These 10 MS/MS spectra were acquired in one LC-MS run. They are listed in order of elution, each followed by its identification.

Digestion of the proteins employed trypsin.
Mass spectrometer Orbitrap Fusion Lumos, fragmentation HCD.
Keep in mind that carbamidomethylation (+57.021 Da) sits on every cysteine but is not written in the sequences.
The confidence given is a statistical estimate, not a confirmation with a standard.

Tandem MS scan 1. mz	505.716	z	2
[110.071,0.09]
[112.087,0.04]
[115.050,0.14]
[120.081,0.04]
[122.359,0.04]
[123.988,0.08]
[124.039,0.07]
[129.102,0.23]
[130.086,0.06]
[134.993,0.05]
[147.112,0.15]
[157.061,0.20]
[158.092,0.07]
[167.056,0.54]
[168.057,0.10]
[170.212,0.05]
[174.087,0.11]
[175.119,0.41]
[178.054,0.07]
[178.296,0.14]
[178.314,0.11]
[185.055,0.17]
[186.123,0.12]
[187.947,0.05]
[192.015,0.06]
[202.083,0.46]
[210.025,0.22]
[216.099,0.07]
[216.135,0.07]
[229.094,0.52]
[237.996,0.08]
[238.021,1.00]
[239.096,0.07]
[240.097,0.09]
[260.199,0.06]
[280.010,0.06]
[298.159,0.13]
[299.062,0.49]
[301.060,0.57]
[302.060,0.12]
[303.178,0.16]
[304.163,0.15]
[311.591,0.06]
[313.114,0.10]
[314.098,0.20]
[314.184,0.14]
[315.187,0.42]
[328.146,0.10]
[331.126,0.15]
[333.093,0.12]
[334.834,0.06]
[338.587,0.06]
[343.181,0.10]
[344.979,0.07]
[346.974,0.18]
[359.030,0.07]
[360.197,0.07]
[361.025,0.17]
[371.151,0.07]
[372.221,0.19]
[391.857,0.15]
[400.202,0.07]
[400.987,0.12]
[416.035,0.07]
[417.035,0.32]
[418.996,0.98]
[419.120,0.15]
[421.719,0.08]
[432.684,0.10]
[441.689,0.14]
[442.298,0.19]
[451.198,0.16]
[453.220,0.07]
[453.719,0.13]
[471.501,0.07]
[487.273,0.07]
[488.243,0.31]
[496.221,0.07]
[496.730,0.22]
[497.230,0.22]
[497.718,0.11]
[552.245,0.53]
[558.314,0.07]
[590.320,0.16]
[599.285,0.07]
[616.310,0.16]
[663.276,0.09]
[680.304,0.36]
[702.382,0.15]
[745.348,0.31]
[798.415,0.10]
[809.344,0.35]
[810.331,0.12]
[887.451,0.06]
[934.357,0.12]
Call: SNEQTM[+15.9949]ER
Match confidence: very high
PTMs: oxidation on M6
Formula: C37H63N13O18S
Matched intensity: 23%
Fragment matches:
112.087: immonium R-NH3
158.092: y1-NH3
174.087: a2
175.119: y1
185.055: b2-NH3
202.083: b2
304.163: y2
313.114: b3-H2O
314.098: b3-NH3
331.126: b3
451.198: y3
552.245: y4
616.310: y5-CH4SO
663.276: y5-NH3
680.304: y5
745.348: y6-CH4SO
809.344: y6

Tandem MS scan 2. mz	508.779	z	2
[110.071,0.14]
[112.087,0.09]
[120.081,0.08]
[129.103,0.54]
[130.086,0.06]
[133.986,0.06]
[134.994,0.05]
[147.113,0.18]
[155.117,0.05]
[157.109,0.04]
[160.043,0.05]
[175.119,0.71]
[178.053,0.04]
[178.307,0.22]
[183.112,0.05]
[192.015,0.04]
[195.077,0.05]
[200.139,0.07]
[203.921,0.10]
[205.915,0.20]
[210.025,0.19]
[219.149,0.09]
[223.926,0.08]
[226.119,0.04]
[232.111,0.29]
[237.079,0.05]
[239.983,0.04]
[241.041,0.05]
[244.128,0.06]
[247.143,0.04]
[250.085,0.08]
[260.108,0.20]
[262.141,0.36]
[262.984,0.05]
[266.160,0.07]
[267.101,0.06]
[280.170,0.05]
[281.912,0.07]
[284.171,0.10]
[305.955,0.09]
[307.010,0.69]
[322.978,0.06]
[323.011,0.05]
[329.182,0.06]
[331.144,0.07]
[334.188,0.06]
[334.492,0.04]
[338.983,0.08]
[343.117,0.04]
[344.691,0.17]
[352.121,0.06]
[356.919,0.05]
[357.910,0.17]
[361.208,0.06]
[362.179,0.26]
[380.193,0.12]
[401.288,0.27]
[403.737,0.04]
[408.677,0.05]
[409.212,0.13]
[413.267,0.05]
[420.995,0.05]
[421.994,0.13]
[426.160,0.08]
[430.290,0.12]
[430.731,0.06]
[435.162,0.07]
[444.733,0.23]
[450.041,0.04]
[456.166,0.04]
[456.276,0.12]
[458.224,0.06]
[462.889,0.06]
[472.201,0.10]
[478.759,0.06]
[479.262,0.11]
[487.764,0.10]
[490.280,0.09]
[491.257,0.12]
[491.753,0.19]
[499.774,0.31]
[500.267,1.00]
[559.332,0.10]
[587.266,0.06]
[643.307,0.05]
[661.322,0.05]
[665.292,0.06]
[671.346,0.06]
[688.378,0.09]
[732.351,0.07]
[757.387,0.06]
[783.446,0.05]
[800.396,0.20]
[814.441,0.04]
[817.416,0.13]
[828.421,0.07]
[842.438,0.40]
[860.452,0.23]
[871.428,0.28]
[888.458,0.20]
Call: KAEEEVRR
Match confidence: very high
PTMs: none
Formula: C41H73N15O15
Matched intensity: 37%
Fragment matches:
112.087: immonium R-NH3
157.109: y1-H2O
175.119: y1
183.112: b2-NH3
200.139: b2
280.170: y4++
329.182: b3
344.691: y5++
409.212: y6++
413.267: y3-NH3
430.290: y3
444.733: y7++
458.224: b4
499.774: parent-H2O++
500.267: parent-NH3++
559.332: y4
587.266: b5
671.346: y5-NH3
688.378: y5
800.396: y6-NH3
814.441: a7
817.416: y6
842.438: b7
871.428: y7-NH3
888.458: y7

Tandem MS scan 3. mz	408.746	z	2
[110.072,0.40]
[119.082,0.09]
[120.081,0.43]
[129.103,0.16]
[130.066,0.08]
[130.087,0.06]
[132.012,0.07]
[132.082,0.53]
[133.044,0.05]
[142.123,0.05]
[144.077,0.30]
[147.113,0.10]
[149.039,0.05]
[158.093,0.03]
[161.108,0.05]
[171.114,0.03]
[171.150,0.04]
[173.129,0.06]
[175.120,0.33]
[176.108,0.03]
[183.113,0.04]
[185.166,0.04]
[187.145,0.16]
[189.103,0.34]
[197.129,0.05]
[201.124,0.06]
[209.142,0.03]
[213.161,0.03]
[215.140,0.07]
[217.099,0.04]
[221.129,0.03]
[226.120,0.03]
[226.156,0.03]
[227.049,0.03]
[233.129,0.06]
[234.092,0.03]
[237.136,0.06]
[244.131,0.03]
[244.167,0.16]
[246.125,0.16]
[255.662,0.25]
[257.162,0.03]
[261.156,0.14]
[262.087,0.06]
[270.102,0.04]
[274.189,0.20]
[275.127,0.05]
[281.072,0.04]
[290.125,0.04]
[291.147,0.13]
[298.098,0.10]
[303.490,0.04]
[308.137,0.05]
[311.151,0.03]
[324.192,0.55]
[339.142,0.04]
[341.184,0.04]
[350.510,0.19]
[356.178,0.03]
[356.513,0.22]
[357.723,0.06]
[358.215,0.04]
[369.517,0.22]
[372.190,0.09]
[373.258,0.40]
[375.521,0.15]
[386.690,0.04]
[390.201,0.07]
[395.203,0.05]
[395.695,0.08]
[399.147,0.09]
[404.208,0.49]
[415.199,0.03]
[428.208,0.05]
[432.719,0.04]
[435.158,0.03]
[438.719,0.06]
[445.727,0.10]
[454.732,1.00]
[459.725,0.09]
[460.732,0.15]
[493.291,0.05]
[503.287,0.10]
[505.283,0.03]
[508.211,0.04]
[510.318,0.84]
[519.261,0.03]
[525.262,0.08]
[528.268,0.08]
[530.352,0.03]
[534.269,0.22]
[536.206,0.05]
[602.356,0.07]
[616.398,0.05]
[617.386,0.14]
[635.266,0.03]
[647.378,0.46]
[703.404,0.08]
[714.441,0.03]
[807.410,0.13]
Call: ITVIENK
Match confidence: high
PTMs: none
Formula: C36H65N9O12
Matched intensity: 10%
Fragment matches:
129.103: y1-H2O
130.087: y1-NH3
147.113: y1
187.145: a2
197.129: b2-H2O
215.140: b2
244.131: y2-NH3
261.156: y2
372.190: y3-H2O
390.201: y3
503.287: y4
602.356: y5
703.404: y6

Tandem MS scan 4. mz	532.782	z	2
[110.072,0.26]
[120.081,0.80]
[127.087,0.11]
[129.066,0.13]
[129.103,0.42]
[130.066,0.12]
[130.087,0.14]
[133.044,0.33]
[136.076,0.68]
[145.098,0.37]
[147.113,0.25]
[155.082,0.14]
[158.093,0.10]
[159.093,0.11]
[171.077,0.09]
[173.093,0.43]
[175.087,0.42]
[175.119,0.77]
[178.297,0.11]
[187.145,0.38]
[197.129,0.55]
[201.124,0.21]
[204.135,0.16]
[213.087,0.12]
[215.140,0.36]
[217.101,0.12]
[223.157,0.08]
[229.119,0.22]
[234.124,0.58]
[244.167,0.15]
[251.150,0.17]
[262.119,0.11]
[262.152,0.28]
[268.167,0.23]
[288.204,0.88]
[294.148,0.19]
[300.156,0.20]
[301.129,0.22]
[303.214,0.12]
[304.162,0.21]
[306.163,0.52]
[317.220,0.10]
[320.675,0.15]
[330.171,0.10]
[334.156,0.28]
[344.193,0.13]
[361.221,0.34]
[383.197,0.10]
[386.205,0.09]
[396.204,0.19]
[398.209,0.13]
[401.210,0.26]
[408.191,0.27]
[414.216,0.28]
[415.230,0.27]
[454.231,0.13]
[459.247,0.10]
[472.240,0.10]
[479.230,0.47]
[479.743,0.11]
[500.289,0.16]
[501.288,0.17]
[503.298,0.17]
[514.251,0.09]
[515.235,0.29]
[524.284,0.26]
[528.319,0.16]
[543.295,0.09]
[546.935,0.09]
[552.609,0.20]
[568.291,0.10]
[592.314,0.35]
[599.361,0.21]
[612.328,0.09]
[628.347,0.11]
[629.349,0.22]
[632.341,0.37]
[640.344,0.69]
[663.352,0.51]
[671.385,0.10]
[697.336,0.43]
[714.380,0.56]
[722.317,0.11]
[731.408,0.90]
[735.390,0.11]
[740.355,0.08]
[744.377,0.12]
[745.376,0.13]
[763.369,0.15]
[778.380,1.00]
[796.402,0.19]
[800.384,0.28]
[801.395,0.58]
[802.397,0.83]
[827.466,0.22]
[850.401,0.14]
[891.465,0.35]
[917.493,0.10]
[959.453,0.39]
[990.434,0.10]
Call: FWVEAEKR
Match confidence: very high
PTMs: none
Formula: C50H73N13O13
Matched intensity: 19%
Fragment matches:
120.081: immonium F
158.093: y1-NH3
159.093: immonium W
175.119: y1
303.214: y2
306.163: a2
334.156: b2
415.230: y3-NH3
459.247: y7++
503.298: y4
632.341: y5
714.380: y6-NH3
731.408: y6
917.493: y7

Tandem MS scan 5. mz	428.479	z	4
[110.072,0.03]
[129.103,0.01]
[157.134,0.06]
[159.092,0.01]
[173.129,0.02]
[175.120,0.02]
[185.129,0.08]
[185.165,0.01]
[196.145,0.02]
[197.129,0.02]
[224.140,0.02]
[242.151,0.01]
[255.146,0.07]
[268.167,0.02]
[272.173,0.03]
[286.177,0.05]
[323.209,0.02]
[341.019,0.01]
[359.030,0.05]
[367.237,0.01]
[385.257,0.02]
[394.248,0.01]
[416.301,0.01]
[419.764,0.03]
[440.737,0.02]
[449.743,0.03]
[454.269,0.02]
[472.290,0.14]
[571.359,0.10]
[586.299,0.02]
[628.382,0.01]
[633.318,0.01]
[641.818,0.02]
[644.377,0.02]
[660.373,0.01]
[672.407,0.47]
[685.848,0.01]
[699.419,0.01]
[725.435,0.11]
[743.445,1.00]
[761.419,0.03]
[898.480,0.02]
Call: QLVAQSWHTDEIRK
Match confidence: high
PTMs: none
Formula: C75H119N23O23
Matched intensity: 11%
Fragment matches:
110.072: immonium H
129.103: y1-H2O
159.092: immonium W
224.140: b2-H2O
242.151: b2
323.209: b3-H2O
394.248: b4-H2O
416.301: y3
440.737: y7-H2O++
449.743: y7++
586.299: y9++
641.818: y10-NH3++
660.373: y5
685.848: y11++
761.419: y6
898.480: y7

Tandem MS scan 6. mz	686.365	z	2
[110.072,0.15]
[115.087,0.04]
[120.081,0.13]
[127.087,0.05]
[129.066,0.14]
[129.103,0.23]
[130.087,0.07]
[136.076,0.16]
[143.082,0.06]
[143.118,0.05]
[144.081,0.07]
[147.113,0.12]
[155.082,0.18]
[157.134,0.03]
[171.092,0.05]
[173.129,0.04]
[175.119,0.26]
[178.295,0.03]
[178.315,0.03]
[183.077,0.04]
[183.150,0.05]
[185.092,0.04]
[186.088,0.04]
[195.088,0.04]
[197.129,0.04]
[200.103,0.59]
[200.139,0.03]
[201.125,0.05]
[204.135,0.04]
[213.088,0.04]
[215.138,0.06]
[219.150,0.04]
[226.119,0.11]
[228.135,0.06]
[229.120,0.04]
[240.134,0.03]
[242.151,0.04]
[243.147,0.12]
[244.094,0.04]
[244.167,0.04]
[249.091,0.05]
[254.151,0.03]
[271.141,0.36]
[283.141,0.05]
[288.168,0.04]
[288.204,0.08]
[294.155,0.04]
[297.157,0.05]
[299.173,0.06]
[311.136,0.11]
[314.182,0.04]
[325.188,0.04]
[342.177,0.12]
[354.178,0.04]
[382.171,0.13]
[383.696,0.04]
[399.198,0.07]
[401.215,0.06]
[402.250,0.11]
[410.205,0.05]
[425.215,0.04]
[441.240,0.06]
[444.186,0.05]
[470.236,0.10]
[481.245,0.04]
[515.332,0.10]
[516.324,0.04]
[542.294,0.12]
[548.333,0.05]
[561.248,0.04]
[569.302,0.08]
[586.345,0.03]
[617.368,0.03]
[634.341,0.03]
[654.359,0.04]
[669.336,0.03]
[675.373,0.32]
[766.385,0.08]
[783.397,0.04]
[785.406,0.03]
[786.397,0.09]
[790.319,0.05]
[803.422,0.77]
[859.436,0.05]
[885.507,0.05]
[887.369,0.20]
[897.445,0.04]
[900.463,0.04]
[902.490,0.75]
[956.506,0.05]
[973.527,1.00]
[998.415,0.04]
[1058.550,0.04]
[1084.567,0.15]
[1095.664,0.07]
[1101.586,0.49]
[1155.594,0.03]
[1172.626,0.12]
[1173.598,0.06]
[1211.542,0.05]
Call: GAAAQAVQCLNIR
Match confidence: very high
PTMs: only the fixed ones
Formula: C56H98N20O18S
Matched intensity: 57%
Fragment matches:
115.087: internal AA-CO
129.066: b2
143.082: internal AA
175.119: y1
200.103: b3
200.139: internal VQ-CO
228.135: internal VQ
243.147: a4
271.141: b4
288.204: y2
299.173: internal QAV
342.177: internal AAAQ
382.171: b5-NH3
399.198: b5
402.250: y3
470.236: b6
515.332: y4
569.302: b7
786.397: y6-NH3
803.422: y6
902.490: y7
956.506: y8-NH3
973.527: y8
1084.567: y9-NH3
1101.586: y9
1155.594: y10-NH3
1172.626: y10

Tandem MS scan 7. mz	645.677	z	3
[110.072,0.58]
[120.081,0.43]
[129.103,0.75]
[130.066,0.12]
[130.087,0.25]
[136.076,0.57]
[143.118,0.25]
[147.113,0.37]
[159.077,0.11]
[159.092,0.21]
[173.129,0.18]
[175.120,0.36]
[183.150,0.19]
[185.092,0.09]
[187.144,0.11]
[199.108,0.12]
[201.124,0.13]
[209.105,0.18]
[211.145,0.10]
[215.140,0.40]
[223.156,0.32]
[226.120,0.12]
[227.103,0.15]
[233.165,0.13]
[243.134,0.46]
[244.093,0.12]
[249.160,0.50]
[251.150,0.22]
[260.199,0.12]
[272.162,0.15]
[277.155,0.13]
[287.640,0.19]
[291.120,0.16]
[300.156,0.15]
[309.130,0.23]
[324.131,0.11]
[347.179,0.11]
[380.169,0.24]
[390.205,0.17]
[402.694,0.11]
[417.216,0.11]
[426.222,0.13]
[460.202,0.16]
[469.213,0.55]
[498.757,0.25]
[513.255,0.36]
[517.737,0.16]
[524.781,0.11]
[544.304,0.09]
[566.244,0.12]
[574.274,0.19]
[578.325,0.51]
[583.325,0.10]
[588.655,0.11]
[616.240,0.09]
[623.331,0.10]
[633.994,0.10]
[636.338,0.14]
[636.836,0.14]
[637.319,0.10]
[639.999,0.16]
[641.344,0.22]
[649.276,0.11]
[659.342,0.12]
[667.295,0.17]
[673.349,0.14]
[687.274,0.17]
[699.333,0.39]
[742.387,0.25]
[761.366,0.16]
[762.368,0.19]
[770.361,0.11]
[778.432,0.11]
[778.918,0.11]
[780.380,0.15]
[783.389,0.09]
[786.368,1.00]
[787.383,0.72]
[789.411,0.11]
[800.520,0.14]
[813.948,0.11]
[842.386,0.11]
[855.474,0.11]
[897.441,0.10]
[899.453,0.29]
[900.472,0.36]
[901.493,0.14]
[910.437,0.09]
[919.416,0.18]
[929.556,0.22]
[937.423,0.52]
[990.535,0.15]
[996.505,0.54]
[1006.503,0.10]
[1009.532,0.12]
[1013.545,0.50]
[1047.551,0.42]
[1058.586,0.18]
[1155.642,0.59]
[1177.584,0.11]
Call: GNHAWTLPEESSRPLLK
Match confidence: very high
PTMs: none
Formula: C86H135N25O26
Matched intensity: 25%
Fragment matches:
110.072: immonium H
129.103: y1-H2O
130.087: y1-NH3
147.113: y1
159.092: immonium W
187.144: y3++
260.199: y2
291.120: b3-H2O
309.130: b3
380.169: b4
566.244: b5
578.325: y10++
588.655: y15+++
639.999: parent-NH3+++
667.295: b6
762.368: b7-H2O
778.432: y13++
780.380: b7
813.948: y14++
929.556: y8
1058.586: y9
1155.642: y10
Probably co-isolated: HIAHDFTDPLSWSHNR, 3+, precursor 644.98. Ions: y1 175.120, b2 251.150, y3 426.222, y4 513.255, b5 574.274, y5 699.333, y6 786.368, y7 899.453, b8 937.423, y8 996.505

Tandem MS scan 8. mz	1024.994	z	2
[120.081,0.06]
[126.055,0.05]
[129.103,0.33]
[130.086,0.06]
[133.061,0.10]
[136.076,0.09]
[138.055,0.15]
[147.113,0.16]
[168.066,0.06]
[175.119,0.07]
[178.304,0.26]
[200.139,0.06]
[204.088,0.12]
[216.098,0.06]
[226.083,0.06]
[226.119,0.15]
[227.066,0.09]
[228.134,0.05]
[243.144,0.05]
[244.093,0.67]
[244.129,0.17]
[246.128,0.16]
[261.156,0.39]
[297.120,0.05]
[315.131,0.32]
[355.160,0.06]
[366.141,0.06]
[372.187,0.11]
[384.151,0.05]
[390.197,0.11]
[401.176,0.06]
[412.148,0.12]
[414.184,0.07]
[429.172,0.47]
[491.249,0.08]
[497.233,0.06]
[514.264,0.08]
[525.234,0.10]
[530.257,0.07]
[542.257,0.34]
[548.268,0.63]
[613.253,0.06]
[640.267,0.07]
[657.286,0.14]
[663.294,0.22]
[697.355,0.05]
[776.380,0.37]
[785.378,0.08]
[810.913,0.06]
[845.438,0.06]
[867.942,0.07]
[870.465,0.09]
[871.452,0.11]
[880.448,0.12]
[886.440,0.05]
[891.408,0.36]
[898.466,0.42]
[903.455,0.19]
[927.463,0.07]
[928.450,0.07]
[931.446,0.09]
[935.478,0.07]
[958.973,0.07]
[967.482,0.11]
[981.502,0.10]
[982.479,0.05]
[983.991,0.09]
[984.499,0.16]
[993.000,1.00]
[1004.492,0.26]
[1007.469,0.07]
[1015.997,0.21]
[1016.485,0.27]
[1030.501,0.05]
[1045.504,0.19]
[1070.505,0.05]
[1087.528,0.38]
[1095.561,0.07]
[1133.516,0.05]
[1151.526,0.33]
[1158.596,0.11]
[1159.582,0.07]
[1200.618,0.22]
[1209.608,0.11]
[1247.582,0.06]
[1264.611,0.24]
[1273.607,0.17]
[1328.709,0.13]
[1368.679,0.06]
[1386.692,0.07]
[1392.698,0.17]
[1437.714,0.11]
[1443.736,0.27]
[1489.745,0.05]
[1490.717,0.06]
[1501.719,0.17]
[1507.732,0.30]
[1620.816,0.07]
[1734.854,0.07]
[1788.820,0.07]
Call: DQANIDKIM[+15.9949]IDLDGTENK
Match confidence: very high
PTMs: oxidation on M9
Formula: C84H141N23O34S
Matched intensity: 81%
Fragment matches:
129.103: y1-H2O
130.086: y1-NH3
147.113: y1
200.139: internal NI-CO
216.098: a2
226.083: b2-H2O
227.066: b2-NH3
228.134: internal NI
243.144: y2-H2O
244.093: b2
244.129: y2-NH3
261.156: y2
297.120: b3-H2O
315.131: b3
372.187: y3-H2O
390.197: y3
401.176: a4
412.148: b4-NH3
429.172: b4
491.249: y4
514.264: a5
525.234: b5-NH3
530.257: y5-H2O
542.257: b5
548.268: y5
657.286: b6
663.294: y6
776.380: y7
785.378: b7
810.913: y14++
867.942: y15++
870.465: a8
871.452: y16-CH4SO++
880.448: b8-H2O
891.408: y8
898.466: b8
903.455: y16++
935.478: y17-CH4SO++
958.973: y17-NH3++
967.482: y17++
981.502: b9-CH4SO
993.000: parent-CH4SO++
1004.492: y9
1015.997: parent-H2O++
1016.485: parent-NH3++
1045.504: b9
1087.528: y10-CH4SO
1133.516: y10-H2O
1151.526: y10
1200.618: y11-CH4SO
1209.608: b11-CH4SO
1247.582: y11-NH3
1264.611: y11
1273.607: b11
1328.709: y12-CH4SO
1368.679: b12-H2O
1386.692: b12
1392.698: y12
1437.714: b13-CH4SO
1443.736: y13-CH4SO
1490.717: y13-NH3
1501.719: b13
1507.732: y13
1620.816: y14
1734.854: y15
1788.820: b16

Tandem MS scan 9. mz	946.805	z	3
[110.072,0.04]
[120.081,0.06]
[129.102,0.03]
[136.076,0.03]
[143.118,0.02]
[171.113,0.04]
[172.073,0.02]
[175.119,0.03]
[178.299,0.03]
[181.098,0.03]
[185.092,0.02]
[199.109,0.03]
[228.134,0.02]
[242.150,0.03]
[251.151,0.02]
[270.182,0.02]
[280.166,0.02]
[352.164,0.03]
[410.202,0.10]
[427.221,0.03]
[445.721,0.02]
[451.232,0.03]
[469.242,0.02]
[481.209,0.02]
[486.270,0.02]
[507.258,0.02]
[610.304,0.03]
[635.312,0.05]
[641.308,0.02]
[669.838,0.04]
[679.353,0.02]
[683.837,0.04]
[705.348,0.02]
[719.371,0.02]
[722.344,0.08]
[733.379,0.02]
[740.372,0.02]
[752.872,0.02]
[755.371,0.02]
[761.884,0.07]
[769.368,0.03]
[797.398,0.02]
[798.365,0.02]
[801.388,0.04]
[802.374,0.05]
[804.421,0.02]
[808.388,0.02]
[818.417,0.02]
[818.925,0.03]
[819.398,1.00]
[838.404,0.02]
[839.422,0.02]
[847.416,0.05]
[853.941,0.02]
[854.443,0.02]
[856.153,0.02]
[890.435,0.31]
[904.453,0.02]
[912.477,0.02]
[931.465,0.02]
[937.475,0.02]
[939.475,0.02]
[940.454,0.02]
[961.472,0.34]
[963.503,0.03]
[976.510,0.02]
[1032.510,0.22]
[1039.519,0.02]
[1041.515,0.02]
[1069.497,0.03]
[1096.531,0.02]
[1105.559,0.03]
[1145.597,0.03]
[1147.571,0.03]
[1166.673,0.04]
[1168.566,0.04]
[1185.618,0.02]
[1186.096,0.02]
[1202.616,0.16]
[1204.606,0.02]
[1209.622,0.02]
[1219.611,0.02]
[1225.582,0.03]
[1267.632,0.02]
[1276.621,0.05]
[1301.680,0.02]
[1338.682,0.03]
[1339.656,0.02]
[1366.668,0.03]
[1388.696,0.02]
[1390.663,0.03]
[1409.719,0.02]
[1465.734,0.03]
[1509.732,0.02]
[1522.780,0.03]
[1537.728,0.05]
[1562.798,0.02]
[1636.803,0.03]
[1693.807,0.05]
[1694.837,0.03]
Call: GNPTVEAEVHLEGGFVGLAAAPSGASTGSR
Match confidence: very high
PTMs: none
Formula: C121H192N36O43
Matched intensity: 70%
Fragment matches:
110.072: immonium H
120.081: immonium F
143.118: internal GL-CO
171.113: internal GL
172.073: b2
175.119: y1
181.098: internal PT-H2O
185.092: internal PS
199.109: internal PT
242.150: internal GLA
251.151: internal HL
270.182: internal VGL
352.164: b4-H2O
410.202: y9++
427.221: internal PTVE
445.721: y10++
451.232: b5-H2O
469.242: b5
507.258: y5
635.312: y7
722.344: y8
769.368: b15++
798.365: b8
801.388: y9-H2O
802.374: y9-NH3
819.398: y9
838.404: b17-H2O++
847.416: b17++
890.435: y10
939.475: b19++
961.472: y11
1032.510: y12
1145.597: y13
1147.571: b11
1202.616: y14
1276.621: b12
1301.680: y15
1390.663: b14
1509.732: a15
1537.728: b15
1562.798: y18
1636.803: b16

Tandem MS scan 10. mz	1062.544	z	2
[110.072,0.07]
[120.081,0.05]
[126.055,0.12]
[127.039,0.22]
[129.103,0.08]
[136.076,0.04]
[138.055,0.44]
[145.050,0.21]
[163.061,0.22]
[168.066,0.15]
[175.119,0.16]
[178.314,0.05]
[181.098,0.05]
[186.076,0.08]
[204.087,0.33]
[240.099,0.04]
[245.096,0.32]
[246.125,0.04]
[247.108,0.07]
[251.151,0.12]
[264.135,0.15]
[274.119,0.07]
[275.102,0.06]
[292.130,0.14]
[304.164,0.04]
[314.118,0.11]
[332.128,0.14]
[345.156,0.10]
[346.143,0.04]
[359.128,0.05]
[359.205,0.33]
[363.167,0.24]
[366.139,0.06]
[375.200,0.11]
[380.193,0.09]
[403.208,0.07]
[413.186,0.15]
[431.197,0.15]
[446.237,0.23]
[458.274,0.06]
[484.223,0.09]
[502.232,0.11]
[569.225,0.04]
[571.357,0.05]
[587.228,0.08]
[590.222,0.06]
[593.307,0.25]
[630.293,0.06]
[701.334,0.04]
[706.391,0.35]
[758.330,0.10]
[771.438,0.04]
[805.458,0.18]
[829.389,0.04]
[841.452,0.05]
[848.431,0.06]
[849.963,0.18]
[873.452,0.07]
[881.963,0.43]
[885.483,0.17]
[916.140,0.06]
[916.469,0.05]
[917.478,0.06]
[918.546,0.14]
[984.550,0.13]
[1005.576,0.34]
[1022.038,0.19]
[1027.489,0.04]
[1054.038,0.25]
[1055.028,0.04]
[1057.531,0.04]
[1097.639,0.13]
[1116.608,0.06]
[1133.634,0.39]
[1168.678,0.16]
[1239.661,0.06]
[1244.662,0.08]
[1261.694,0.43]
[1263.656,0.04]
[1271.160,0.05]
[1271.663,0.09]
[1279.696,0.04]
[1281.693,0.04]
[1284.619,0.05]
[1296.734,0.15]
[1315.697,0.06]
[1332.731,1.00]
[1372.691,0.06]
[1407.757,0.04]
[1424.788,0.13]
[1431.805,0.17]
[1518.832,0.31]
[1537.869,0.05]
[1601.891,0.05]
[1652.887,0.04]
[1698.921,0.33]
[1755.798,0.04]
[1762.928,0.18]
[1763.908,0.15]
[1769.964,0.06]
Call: LDGDADLQQALVNAELVPSR
Match confidence: high
PTMs: none
Formula: C90H150N26O33
Matched intensity: 15%
Fragment matches:
175.119: y1
359.205: y3
458.274: y4
569.225: b6-H2O
571.357: y5
587.228: b6
771.438: y7
885.483: y8
984.550: y9
1054.038: parent-NH3++
1097.639: y10
1168.678: y11
1279.696: y12-NH3
1296.734: y12
1407.757: y13-NH3
1424.788: y13
1537.869: y14
1652.887: y15
Probably co-isolated: QYAPM[+15.9949]SVAQQSLVLFAAER, 2+, precursor 1063.04. Ions: b2 292.130, y2 304.164, b3 363.167, y3 375.200, y4 446.237, y5 593.307, y6 706.391, y7 805.458, y8 918.546, y9 1005.576, y10 1133.634, y11 1261.694, y12 1332.731, y13 1431.805, y14 1518.832, y16 1762.928